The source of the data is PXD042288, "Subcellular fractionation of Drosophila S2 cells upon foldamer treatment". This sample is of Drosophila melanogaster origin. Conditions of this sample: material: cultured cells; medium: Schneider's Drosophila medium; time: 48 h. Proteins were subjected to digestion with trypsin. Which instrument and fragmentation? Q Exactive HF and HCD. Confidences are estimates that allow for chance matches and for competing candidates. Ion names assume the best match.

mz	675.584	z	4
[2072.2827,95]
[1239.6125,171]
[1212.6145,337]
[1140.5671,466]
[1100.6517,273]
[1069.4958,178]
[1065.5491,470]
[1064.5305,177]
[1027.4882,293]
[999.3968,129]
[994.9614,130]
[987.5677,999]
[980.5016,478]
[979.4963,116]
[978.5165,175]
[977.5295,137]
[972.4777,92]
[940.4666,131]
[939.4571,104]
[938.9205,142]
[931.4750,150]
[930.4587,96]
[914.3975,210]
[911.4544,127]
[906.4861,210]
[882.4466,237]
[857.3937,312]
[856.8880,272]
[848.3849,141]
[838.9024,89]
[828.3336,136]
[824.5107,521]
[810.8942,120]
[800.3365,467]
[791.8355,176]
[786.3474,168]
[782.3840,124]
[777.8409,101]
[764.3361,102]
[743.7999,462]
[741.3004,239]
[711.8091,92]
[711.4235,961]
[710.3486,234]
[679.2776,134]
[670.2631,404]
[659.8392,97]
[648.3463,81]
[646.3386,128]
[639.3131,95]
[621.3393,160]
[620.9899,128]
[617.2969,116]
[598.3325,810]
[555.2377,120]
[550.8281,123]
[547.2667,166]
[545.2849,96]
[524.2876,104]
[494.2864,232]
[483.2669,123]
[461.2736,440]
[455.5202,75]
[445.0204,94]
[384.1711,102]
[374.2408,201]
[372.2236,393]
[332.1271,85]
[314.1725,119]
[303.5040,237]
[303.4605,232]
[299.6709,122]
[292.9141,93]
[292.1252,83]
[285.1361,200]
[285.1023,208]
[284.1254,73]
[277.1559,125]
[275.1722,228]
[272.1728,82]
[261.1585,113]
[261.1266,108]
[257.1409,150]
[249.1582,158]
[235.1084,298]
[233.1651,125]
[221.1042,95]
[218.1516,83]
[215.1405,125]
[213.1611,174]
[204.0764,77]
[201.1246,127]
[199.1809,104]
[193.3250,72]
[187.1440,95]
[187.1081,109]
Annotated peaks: 218.15 (y2+), 275.17 (y3+), 374.24 (y4+), 461.27 (y5+), 598.33 (y6+), 299.67 (y6++), 711.42 (y7+), 987.57 (y9+), 494.29 (y9++), 1100.65 (y10+), 550.83 (y10++), 285.10 (b2+), 384.17 (b3+), 555.24 (b5+), 670.26 (b6+), 741.30 (b7+), 828.33 (b8+), 999.40 (b10+), 679.28 (b13++), 743.80 (b14++), 800.34 (b15++), 856.89 (b16++), 994.96 (b18++), 201.12 (y2-NH3+), 1064.53 (y20-NH3++), 221.10 (b2-CH4SO+), 764.34 (b8-CH4SO+), 791.84 (b15-NH3++), 187.11 (int SV), 249.16 (int LY-CO), 277.16 (int LY), 857.39 (b16++ isotope)
Candidate peptides:
- HM[Oxidation]VGNDASGNKDDEILYILHSVGAK | 99%
Modifications: oxidation on M2
Elemental formula: C115H183N33O40S
Monoisotopic mass: 2698.3021 Da
Share of listed intensity explained: 45%
Precursor neutral mass: 2698.307 Da
Order not fixed by the main ion series: H1-M2, G4-N5, G9-N10, K11-D13, Y17-I18, A24-K25